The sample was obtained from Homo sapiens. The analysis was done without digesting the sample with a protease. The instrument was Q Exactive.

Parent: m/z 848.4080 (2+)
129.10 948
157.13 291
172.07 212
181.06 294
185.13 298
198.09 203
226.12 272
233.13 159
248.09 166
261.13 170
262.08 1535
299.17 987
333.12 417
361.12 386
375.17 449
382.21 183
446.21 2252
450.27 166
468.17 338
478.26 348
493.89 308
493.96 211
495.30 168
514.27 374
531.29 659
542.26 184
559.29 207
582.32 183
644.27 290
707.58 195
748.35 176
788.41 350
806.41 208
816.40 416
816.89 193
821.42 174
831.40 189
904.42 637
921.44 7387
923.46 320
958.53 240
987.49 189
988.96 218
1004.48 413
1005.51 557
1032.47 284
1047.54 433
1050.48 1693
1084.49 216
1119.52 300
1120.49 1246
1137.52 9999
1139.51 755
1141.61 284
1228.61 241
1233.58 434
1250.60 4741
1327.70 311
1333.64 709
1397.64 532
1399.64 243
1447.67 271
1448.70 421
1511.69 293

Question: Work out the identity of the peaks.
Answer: 248.09 y2 +ND; 468.17 y4 +YG; 921.44 y8; 1050.48 y9 +E; 1137.52 y10 +S; 1250.60 y11 +I; 1397.64 y12 +M[Oxidation]; 1511.69 y13 +N; 185.13 b2 +LA; 299.17 b3 +N; 446.21 b4 +M[Oxidation]; 559.29 b5 +I; 1141.61 b10; 904.42 y8-NH3; 1032.47 y9-H2O; 1120.49 y10-NH3; 1233.58 y11-NH3; 1333.64 y12-CH4SO; 1447.67 y13-CH4SO; 382.21 b4-CH4SO; 542.26 b5-NH3; 1327.70 b12-CH4SO; 157.13 a2; 531.29 a5; 816.40 precursor-CH4SO++; 172.07 int. GN; 233.13 int. M[Oxidation]I-CO; 261.13 int. M[Oxidation]I; 262.08 int. NM[Oxidation]; 333.12 int. ANM[Oxidation]; 375.17 int. NM[Oxidation]I

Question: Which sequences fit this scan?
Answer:
1) LANM[Oxidation]ISEPRISYGND, probability 0.99

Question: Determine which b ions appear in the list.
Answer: b2, b3, b4, b5 and b10.

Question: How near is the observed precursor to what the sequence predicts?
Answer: Error in ppm: +4.8 (calculated m/z 848.4040).

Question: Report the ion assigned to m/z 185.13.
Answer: m/z 185.13 corresponds to b2, i.e. the first 2 residues (LA), charge 1+.